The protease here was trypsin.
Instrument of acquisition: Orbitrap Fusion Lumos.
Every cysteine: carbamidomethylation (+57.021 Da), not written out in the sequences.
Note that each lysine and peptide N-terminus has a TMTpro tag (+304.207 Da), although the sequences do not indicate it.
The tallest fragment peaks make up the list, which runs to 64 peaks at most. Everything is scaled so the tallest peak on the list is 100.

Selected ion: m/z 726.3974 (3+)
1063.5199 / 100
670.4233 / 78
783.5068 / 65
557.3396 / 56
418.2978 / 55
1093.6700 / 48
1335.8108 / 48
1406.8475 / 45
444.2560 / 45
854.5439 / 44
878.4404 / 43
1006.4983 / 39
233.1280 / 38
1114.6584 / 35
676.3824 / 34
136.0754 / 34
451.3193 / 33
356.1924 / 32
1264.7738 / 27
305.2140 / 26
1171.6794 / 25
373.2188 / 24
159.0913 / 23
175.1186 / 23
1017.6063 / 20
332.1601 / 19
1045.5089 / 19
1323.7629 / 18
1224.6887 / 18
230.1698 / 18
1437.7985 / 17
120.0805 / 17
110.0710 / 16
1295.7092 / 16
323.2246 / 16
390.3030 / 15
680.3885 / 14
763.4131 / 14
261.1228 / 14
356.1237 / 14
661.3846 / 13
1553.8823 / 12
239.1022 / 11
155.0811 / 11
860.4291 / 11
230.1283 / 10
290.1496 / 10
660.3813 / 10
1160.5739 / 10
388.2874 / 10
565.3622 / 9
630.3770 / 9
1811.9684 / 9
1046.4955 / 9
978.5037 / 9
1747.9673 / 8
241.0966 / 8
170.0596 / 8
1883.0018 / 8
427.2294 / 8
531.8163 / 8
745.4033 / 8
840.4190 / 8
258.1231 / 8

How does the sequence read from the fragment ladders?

The 3+ precursor at m/z 726.3974 corresponds to a neutral mass of 2176.170 Da.

y series from the C-terminal end, starting value H2O + H+ (19.018):
y1 175.1186: +156.1008 = R
y3 373.2188: +198.1002 = a gap that may be P + T (this step gives no order)
y4 444.2560: +71.0372 = A
y5 557.3396: +113.0836 = L/I
y6 670.4233: +113.0837 = L/I
y7 783.5068: +113.0835 = L/I
y8 854.5439: +71.0371 = A
y9 1017.6063: +163.0624 = Y
y10 1114.6584: +97.0521 = P
y11 1171.6794: +57.0210 = G
MH+ minus the last y ion: 1005.50 = a stretch of undetermined residues

Start at 1.007 (a proton) and follow the b series from the N-terminus:
b1 418.2978: +417.2905 = L/I with the terminal +304.21
b3 676.3824: +258.0846 = a gap consistent with E + E
b4 763.4131: +87.0307 = S
b5 878.4404: +115.0273 = D
b6 1006.4983: +128.0579 = Q
b7 1063.5199: +57.0216 = G
b8 1160.5739: +97.0540 = P

Combined: L[258.0846]SDQGPYALLLA[198.1002]R. These steps give only the mass of each gap. Mass does not tell L from I, so L stands for either.

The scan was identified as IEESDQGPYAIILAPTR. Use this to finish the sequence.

The gap of 258.0846 is EE, calculated 258.085.
The gap of 198.1002 is PT, calculated 198.100.
The whole peptide comes to 2176.170 Da, against 2176.170 measured.

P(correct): 0.99
Fragment ions: 136.0754 Y immonium, 155.0811 internal GP, 175.1186 y1, 233.1280 internal PY-CO, 261.1228 internal PY, 305.2140 cleaved tag, 332.1601 internal PYA, 356.1924 y3-NH3, 373.2188 y3, 390.3030 a1, 418.2978 b1, 427.2294 y4-NH3, 444.2560 y4, 557.3396 y5, 670.4233 y6, 676.3824 b3, 745.4033 b4-H2O, 763.4131 b4, 783.5068 y7, 854.5439 y8, 860.4291 b5-H2O, 878.4404 b5, 978.5037 a6, 1006.4983 b6, 1017.6063 y9, 1045.5089 b7-H2O, 1046.4955 b7-NH3, 1063.5199 b7, 1114.6584 y10, 1160.5739 b8, 1171.6794 y11